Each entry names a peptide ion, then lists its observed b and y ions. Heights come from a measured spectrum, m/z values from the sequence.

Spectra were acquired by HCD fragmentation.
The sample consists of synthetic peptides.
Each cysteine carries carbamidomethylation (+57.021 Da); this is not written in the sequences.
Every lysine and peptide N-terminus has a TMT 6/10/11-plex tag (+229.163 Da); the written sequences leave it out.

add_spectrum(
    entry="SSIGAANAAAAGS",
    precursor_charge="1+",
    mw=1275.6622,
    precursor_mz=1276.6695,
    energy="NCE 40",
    msms=[
    (163.071, 1, "y2"),
    (317.202, 44, "b1"),
    (404.234, 100, "b2"),
    (517.318, 42, "b3"),
    (574.340, 94, "b4"),
    (645.377, 74, "b5"),
    (716.414, 36, "b6"),
    (830.457, 60, "b7"),
    (901.494, 25, "b8"),
    (972.531, 10, "b9"),
    (1043.568, 3, "b10")
]
)

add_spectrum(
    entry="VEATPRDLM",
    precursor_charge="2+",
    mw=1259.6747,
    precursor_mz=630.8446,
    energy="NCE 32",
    msms=[
    (150.058, 5, "y1"),
    (263.142, 2, "y2"),
    (329.239, 11, "b1"),
    (442.264, 10, "b6++"),
    (458.281, 14, "b2"),
    (499.777, 42, "b7++"),
    (529.318, 9, "b3"),
    (556.319, 13, "b8++"),
    (630.366, 100, "b4"),
    (732.371, 4, "y6"),
    (803.408, 20, "y7"),
    (932.451, 27, "y8")
]
)

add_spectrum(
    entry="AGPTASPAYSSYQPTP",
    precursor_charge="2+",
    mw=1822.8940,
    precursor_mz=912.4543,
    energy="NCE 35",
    msms=[
    (116.071, 29, "y1"),
    (217.118, 24, "y2"),
    (301.207, 10, "b1"),
    (314.171, 37, "y3"),
    (358.229, 11, "b2"),
    (455.282, 2, "b3"),
    (556.329, 17, "b4"),
    (627.366, 47, "b5"),
    (714.398, 100, "b6"),
    (811.451, 2, "b7"),
    (882.488, 59, "b8"),
    (1045.552, 26, "b9"),
    (1132.584, 16, "b10"),
    (1219.616, 19, "b11"),
    (1382.679, 11, "b12"),
    (1510.738, 14, "b13")
]
)

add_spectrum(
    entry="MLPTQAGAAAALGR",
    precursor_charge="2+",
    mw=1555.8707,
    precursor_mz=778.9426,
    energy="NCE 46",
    msms=[
    (175.119, 29, "y1"),
    (232.140, 8, "y2"),
    (345.224, 6, "y3"),
    (361.211, 100, "b1"),
    (416.262, 6, "y4"),
    (474.295, 35, "b2"),
    (487.299, 6, "y5"),
    (558.336, 5, "y6"),
    (629.373, 4, "y7"),
    (672.395, 8, "b4"),
    (686.394, 9, "y8"),
    (757.432, 9, "y9"),
    (800.454, 7, "b5"),
    (871.491, 2, "b6"),
    (885.490, 4, "y10"),
    (928.512, 4, "b7"),
    (986.538, 4, "y11"),
    (999.549, 3, "b8"),
    (1070.587, 1, "b9"),
    (1083.591, 17, "y12"),
    (1196.675, 3, "y13")
]
)

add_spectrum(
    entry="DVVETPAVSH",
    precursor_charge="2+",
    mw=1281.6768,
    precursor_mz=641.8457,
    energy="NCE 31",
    msms=[
    (156.077, 93, "y1"),
    (243.109, 100, "y2"),
    (342.177, 13, "y3"),
    (345.197, 7, "b1"),
    (413.214, 2, "y4"),
    (444.266, 9, "b2"),
    (510.267, 12, "y5"),
    (543.334, 12, "b3"),
    (611.315, 3, "y6"),
    (672.377, 21, "b4"),
    (773.424, 36, "b5"),
    (941.514, 26, "b7"),
    (1040.583, 22, "b8"),
    (1127.615, 13, "b9")
]
)

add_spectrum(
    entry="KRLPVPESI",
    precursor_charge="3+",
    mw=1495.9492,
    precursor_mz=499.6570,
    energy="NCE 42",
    msms=[
    (132.102, 72, "y1"),
    (219.134, 58, "y2"),
    (294.218, 4, "b1++"),
    (348.177, 1, "y3"),
    (372.268, 37, "b2++"),
    (428.810, 18, "b3++"),
    (445.229, 12, "y4"),
    (477.337, 51, "b4++"),
    (526.871, 100, "b5++"),
    (575.397, 14, "b6++"),
    (587.428, 5, "b1"),
    (639.919, 57, "b7++"),
    (683.435, 8, "b8++"),
    (1052.734, 2, "b5")
]
)

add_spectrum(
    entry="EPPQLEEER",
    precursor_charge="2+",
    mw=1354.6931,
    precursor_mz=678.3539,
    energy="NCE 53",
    msms=[
    (175.119, 100, "y1"),
    (304.162, 54, "y2"),
    (359.213, 93, "b1"),
    (433.204, 20, "y3"),
    (456.266, 71, "b2"),
    (553.318, 2, "b3"),
    (562.247, 8, "y4"),
    (675.331, 9, "y5"),
    (681.377, 16, "b4"),
    (803.389, 5, "y6"),
    (900.442, 7, "y7"),
    (997.495, 8, "y8")
]
)

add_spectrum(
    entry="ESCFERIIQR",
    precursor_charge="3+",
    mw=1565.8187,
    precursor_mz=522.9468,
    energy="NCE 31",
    msms=[
    (175.119, 99, "y1"),
    (303.178, 8, "y2"),
    (343.227, 37, "y5++"),
    (359.213, 13, "b1"),
    (407.748, 4, "y6++"),
    (416.262, 26, "y3"),
    (446.245, 10, "b2"),
    (519.747, 48, "b6++"),
    (529.346, 45, "y4"),
    (576.289, 33, "b7++"),
    (604.814, 26, "y9++"),
    (606.275, 43, "b3"),
    (632.831, 57, "b8++"),
    (696.861, 100, "b9++"),
    (753.344, 32, "b4"),
    (882.386, 19, "b5")
]
)

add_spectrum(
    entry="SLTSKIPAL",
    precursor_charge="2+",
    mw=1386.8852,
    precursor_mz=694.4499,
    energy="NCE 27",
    msms=[
    (300.192, 12, "y3"),
    (317.202, 5, "b1"),
    (413.276, 1, "y4"),
    (430.286, 6, "b2"),
    (488.316, 9, "b5++"),
    (531.334, 4, "b3"),
    (544.858, 100, "b6++"),
    (593.384, 4, "b7++"),
    (618.366, 1, "b4"),
    (628.903, 30, "b8++"),
    (857.566, 2, "y6"),
    (958.613, 3, "y7"),
    (975.624, 2, "b5"),
    (1071.698, 3, "y8"),
    (1088.708, 7, "b6")
]
)

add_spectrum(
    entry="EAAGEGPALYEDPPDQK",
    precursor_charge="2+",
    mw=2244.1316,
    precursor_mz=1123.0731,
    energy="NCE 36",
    msms=[
    (359.213, 8, "b1"),
    (376.276, 9, "y1"),
    (430.250, 9, "b2"),
    (501.287, 10, "b3"),
    (504.334, 28, "y2"),
    (558.308, 7, "b4"),
    (619.361, 5, "y3"),
    (687.351, 19, "b5"),
    (716.414, 8, "y4"),
    (744.373, 10, "b6"),
    (813.467, 100, "y5"),
    (841.425, 2, "b7"),
    (912.462, 12, "b8"),
    (928.494, 3, "y6"),
    (1025.547, 10, "b9"),
    (1057.536, 2, "y7"),
    (1188.610, 5, "b10"),
    (1220.600, 3, "y8"),
    (1317.652, 3, "b11"),
    (1432.679, 36, "b12"),
    (1558.795, 3, "y12")
]
)

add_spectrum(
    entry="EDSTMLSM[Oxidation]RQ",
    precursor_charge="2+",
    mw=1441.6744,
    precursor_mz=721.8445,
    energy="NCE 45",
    msms=[
    (147.076, 24, "y1"),
    (303.178, 26, "y2"),
    (359.213, 37, "b1"),
    (474.240, 88, "b2"),
    (561.272, 38, "b3"),
    (662.319, 100, "b4"),
    (793.360, 83, "b5"),
    (906.444, 36, "b6"),
    (993.476, 12, "b7")
]
)

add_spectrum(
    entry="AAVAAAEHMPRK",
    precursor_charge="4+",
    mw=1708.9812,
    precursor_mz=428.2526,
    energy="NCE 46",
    msms=[
    (254.162, 3, "y4+++"),
    (299.848, 2, "y5+++"),
    (301.207, 48, "b1"),
    (315.218, 8, "y3++"),
    (372.244, 100, "b2"),
    (376.276, 25, "y1"),
    (380.739, 9, "y4++"),
    (449.268, 16, "y5++"),
    (471.313, 55, "b3"),
    (513.789, 7, "y6++"),
    (542.350, 29, "b4"),
    (549.308, 9, "y7++"),
    (584.827, 5, "y8++"),
    (613.387, 12, "b5"),
    (620.345, 2, "y9++"),
    (629.430, 3, "y3"),
    (684.424, 2, "b6"),
    (760.470, 2, "y4")
]
)